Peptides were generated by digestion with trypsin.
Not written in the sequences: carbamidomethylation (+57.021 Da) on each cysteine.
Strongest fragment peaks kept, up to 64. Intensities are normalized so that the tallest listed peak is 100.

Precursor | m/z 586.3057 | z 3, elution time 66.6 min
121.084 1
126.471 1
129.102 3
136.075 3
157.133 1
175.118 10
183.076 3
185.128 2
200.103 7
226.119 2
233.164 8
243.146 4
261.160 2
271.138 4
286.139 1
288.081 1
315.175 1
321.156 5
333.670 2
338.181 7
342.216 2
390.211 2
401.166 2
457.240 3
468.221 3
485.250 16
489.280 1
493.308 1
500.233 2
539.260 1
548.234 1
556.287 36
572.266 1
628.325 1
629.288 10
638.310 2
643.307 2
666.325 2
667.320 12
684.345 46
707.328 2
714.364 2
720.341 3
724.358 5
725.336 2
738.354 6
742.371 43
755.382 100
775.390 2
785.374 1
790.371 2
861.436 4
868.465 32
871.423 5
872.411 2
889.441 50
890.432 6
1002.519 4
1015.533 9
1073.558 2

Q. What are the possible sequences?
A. NKVDDGLFIAQAFYR
Match confidence: 0.98

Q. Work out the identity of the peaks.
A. 136.075: imm. Y, 157.133: int(IA-CO), 175.118: y1, 185.128: int(IA), 200.103: int(AQ), 226.119: b2-NH3, 233.164: int(LF-CO), 243.146: b2, 261.160: int(LF), 271.138: int(AQA), 286.139: int(DGL), 288.081: int(DDG), 321.156: y2-NH3, 338.181: y2, 342.216: b3, 401.166: int(DDGL), 457.240: b4, 468.221: y3-NH3, 485.250: y3, 539.260: y4-NH3, 556.287: y4, 572.266: b5, 629.288: b6, 667.320: y5-NH3, 684.345: y5, 724.358: b7-H2O, 738.354: y6-NH3, 742.371: b7, 755.382: y6, 868.465: y7, 871.423: b8-H2O, 872.411: b8-NH3, 889.441: b8, 1002.519: b9, 1015.533: y8, 1073.558: b10

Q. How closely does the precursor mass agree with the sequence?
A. The deviation from the calculated m/z of 586.3054 is +0.5 ppm.